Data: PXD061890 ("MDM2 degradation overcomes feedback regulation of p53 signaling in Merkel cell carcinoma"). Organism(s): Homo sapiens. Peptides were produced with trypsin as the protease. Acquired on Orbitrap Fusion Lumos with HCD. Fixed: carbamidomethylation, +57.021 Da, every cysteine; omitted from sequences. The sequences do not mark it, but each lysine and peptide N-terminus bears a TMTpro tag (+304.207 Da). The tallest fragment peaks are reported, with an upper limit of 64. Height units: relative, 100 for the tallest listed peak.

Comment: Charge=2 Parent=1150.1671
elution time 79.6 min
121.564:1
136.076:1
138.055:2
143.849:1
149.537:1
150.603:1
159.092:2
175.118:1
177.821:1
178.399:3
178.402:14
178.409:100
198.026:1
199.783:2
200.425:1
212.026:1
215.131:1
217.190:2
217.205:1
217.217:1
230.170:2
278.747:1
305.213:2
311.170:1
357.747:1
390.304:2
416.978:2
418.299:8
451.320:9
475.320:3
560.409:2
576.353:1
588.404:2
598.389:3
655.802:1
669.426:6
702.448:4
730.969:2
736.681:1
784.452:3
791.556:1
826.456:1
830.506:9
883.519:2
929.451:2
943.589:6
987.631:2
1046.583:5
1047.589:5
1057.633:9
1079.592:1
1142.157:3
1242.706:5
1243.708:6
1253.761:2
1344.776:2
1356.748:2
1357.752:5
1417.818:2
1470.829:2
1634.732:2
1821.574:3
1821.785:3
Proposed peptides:
1. LGINQINPVYVDAFK, 99%
Elemental formula: C95[13C]14H173N21[15N]4O28; Error: -1.6 ppm; Cleavages seen: 13 of 14; Source protein: Cysteine protease ATG4A (ATG4A, Q8WYN0); Protein's organism: Homo sapiens; Precursor neutral mass: 2298.320 Da
Identified fragments: y1 = 451.320, y2 = 598.389, y3 = 669.426, y4 = 784.452, y5 = 883.519, y6 = 1046.583, y8 = 1242.706, y9 = 1356.748, b1 = 418.299, b2 = 475.320, b3 = 588.404, b4 = 702.448, b5 = 830.506, b6 = 943.589, b7 = 1057.633, b9 = 1253.761, a1 = 390.304, a3 = 560.409, int(NPV) = 311.170, Imm-Y = 136.076, intact tag = 305.213, y6 iso1 = 1047.589, y8 iso1 = 1243.708